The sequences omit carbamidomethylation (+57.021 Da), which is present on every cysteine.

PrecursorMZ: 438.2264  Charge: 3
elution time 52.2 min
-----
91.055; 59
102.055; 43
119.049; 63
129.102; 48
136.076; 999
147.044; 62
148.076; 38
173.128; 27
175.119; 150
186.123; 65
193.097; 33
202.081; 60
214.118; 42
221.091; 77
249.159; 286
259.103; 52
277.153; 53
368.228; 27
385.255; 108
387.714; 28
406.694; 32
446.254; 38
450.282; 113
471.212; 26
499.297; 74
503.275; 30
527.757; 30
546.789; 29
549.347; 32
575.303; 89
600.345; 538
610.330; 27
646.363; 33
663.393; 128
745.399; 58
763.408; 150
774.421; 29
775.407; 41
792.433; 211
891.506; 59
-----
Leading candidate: YGSNVENVFKR, probability 0.99
Chemical formula: C58H89N17O18
Mass error: +0.2 ppm
Intensity explained: 58%
Backbone bonds with an ion: 9 of 10
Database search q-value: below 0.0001
Protein: Glycerol-3-phosphate dehydrogenase (BATR1942_02250, A0ABM5LUL1)
Taxon: Bacillus atrophaeus
Observed mass: 1311.657 Da
Residues the ladder does not order: F9-K10
Fragment matches:
mz,ion
102.055,imm(E)
136.076,imm(Y)
175.119,y1+
186.123,int NV-CO
193.097,a2+
202.081,int SN
214.118,int NV
221.091,b2+
259.103,int GSN
387.714,y6-H2O++
446.254,y7++
450.282,y3+
503.275,y8++
546.789,y9++
549.347,y4+
575.303,y10++
646.363,y5-NH3+
663.393,y5+
774.421,y6-H2O+
775.407,y6-NH3+
792.433,y6+
891.506,y7+
Probably mixed in: LYTNPLR, 2+, precursor 438.75. Ions: b2+ 277.153, y3+ 385.255, y4+ 499.297, y5+ 600.345, y6+ 763.408

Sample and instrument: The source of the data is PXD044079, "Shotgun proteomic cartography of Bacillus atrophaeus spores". Origin (species): Bacillus atrophaeus ATCC 9372. Sample conditions: strain: ATCC 9372; material: spores; extract: SDS-PAGE single band, trypsin digest. Enzyme used for proteolysis: trypsin. Measurements were performed with Q Exactive HF as the instrument.